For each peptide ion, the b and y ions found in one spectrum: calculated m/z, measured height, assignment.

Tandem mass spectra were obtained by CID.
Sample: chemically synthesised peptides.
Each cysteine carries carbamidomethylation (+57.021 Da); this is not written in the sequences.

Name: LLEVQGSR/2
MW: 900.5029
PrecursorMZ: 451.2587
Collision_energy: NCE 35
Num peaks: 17
175.119 3 y1
224.119 1 y4^2
227.175 33 b2
262.151 2 y2
273.653 1 y5^2
319.172 19 y3
338.175 3 y6^2
356.218 16 b3
394.717 2 y7^2
447.231 5 y4
455.286 1 b4
546.299 26 y5
583.345 8 b5
640.366 1 b6
675.342 100 y6
727.398 2 b7
788.426 4 y7

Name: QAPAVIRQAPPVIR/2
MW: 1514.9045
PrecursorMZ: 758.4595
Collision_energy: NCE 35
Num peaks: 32
288.203 11 y2
297.156 8 b3
368.193 3 b4
368.727 3 b7^2
387.271 1 y3
390.740 1 y7^2
467.261 5 b5
468.791 11 y8^2
484.324 9 y4
525.333 1 y9^2
565.327 9 b11^2
580.345 18 b6
581.377 84 y5
610.385 8 y11^2
614.862 21 b12^2
652.414 32 y6
658.912 32 y12^2
671.404 8 b13^2
694.430 32 y13^2
736.446 100 b7
780.473 25 y7
864.505 15 b8
935.542 36 b9
936.574 8 y8
1032.595 24 b10
1049.658 4 y9
1129.648 2 b11
1148.726 5 y10
1228.716 16 b12
1316.816 7 y12
1341.800 59 b13
1387.853 2 y13

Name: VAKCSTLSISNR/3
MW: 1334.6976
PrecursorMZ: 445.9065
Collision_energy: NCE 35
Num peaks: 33
145.085 1 y2^2
171.113 5 b2
175.119 1 y1
230.123 1 b4^2
245.143 9 y4^2
288.659 30 y5^2
299.208 4 b3
324.163 6 b6^2
345.201 19 y6^2
376.194 88 y3
380.705 38 b7^2
395.725 2 y7^2
424.221 24 b8^2
439.241 10 y8^2
459.238 2 b4
480.763 18 b9^2
489.278 46 y4
519.256 3 y9^2
524.279 5 b10^2
546.270 3 b5
576.310 100 y5
581.300 2 b11^2
583.303 22 y10^2
618.822 11 y11^2
647.318 17 b6
689.394 11 y6
760.402 23 b7
790.442 1 y7
847.434 8 b8
877.474 1 y8
960.518 1 b9
1037.504 1 y9
1047.550 1 b10

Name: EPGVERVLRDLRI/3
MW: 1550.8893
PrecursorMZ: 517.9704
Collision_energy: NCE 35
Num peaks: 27
201.147 1 y3^2
227.103 1 b2
284.124 1 b3
288.203 31 y2
336.711 1 y5^2
383.193 1 b4
384.206 1 b7^2
393.253 1 y6^2
401.287 89 y3
442.787 38 y7^2
512.235 100 b5
516.314 1 y4
518.799 1 b9^2
520.838 5 y8^2
576.312 79 b10^2
585.359 1 y9^2
632.854 2 b11^2
634.893 1 y10^2
663.404 4 y11^2
668.336 1 b6
672.415 1 y5
710.905 2 b12^2
767.405 1 b7
785.499 1 y6
880.489 1 b8
884.568 1 y7
1151.617 1 b10

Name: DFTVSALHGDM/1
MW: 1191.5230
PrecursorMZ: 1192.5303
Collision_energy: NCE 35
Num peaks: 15
364.150 1 b3
459.166 23 y4
463.219 1 b4
550.251 1 b5
572.250 10 y5
621.288 4 b6
643.287 8 y6
730.319 19 y7
734.372 9 b7
829.387 6 y8
871.431 43 b8
928.452 22 b9
930.435 26 y9
1043.479 65 b10
1077.503 100 y10

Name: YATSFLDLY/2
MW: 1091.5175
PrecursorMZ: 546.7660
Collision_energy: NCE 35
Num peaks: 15
182.081 52 y1
235.108 2 b2
295.165 20 y2
336.155 3 b3
410.192 54 y3
423.187 2 b4
523.276 55 y4
570.256 21 b5
670.345 4 y5
683.340 82 b6
757.377 3 y6
798.367 37 b7
858.424 2 y7
911.451 100 b8
929.461 2 y8

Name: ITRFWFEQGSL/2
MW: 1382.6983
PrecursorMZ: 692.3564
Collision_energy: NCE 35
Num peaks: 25
215.139 1 b2
219.134 4 y2
276.155 7 y3
371.240 14 b3
404.214 18 y4
426.232 1 b6^2
490.753 3 b7^2
518.309 12 b4
533.257 19 y5
554.782 18 b8^2
583.293 13 b9^2
585.291 1 y9^2
626.809 100 b10^2
635.814 6 y10^2
680.325 22 y6
704.388 56 b5
851.456 63 b6
866.404 11 y7
980.499 60 b7
1013.473 14 y8
1108.557 43 b8
1165.579 14 b9
1169.574 7 y9
1252.611 4 b10
1270.621 2 y10

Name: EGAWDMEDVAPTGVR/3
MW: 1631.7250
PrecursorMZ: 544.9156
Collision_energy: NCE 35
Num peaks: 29
166.108 1 y3^2
175.119 1 y1
187.071 3 b2
258.108 3 b3
265.158 17 y5^2
274.187 1 y2
300.677 15 y6^2
331.209 5 y3
350.211 2 y7^2
407.725 10 y8^2
432.257 6 y4
444.188 10 b4
472.246 10 y9^2
529.309 100 y5
537.766 5 y10^2
559.215 4 b5
595.280 19 y11^2
600.346 24 y6
688.319 5 y12^2
690.255 5 b6
699.415 3 y7
723.838 4 y13^2
752.348 2 y14^2
814.442 3 y8
819.298 6 b7
934.325 52 b8
943.484 1 y9
1033.393 36 b9
1104.430 16 b10

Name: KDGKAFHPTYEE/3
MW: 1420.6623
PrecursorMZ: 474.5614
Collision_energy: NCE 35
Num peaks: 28
148.060 13 y1
151.079 1 b3^2
215.126 1 b4^2
244.129 1 b2
250.645 1 b5^2
277.103 2 y2
429.246 1 b4
440.166 1 y3
441.235 1 b8^2
461.701 1 y7^2
491.759 12 b9^2
497.219 1 y8^2
500.283 1 b5
573.291 23 b10^2
589.777 1 y10^2
637.812 35 b11^2
638.267 100 y5
647.291 7 y11^2
647.351 7 b6
775.326 1 y6
784.410 2 b7
881.463 1 b8
922.394 1 y7
982.510 1 b9
993.431 1 y8
1121.526 1 y9
1145.574 1 b10
1178.548 1 y10

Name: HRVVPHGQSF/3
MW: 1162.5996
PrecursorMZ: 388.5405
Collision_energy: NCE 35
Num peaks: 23
147.587 1 b2^2
166.086 20 y1
197.121 1 b3^2
246.656 2 b4^2
253.118 12 y2
288.132 1 y5^2
294.167 1 b2
295.182 3 b5^2
336.659 1 y6^2
363.712 10 b6^2
392.222 1 b7^2
393.236 1 b3
456.252 42 b8^2
492.304 11 b4
499.768 100 b9^2
513.778 1 y9^2
575.257 1 y5
589.357 1 b5
672.310 1 y6
726.416 1 b6
771.378 1 y7
783.437 1 b7
870.447 1 y8

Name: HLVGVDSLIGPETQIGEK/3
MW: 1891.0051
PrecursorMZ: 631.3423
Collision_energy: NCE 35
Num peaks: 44
204.124 1 b4^2
223.634 1 y4^2
251.150 1 b2
276.155 3 y2
311.171 1 b6^2
333.177 14 y3
338.187 2 y6^2
350.219 1 b3
354.687 4 b7^2
402.709 28 y7^2
411.229 31 b8^2
446.261 11 y4
451.235 88 y8^2
467.771 79 b9^2
479.746 100 y9^2
496.282 95 b10^2
506.309 5 b5
536.288 44 y10^2
574.320 13 y5
592.830 5 y11^2
609.330 18 b12^2
636.346 1 y12^2
659.854 8 b13^2
675.367 13 y6
693.859 2 y13^2
708.367 15 b7
723.883 13 b14^2
743.393 2 y14^2
771.904 5 y15^2
780.425 41 b15^2
804.410 4 y7
808.936 10 b16^2
821.438 66 y16^2
821.452 66 b8
873.457 29 b17^2
901.463 80 y8
934.536 52 b9
958.484 82 y9
991.557 31 b10
1071.568 16 y10
1088.610 1 b11
1217.652 1 b12
1318.700 1 b13
1446.759 1 b14

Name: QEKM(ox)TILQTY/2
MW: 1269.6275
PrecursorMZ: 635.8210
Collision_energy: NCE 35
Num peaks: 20
182.081 6 y1
258.108 6 b2
283.129 73 y2
374.189 1 b6^2
386.203 3 b3
411.187 35 y3
430.731 2 b7^2
494.760 27 b8^2
507.270 18 y8^2
524.271 62 y4
533.239 3 b4
545.284 100 b9^2
738.403 5 y6
747.371 60 b6
860.455 39 b7
885.439 2 y7
988.513 43 b8
1013.534 12 y8
1089.561 3 b9
1142.576 1 y9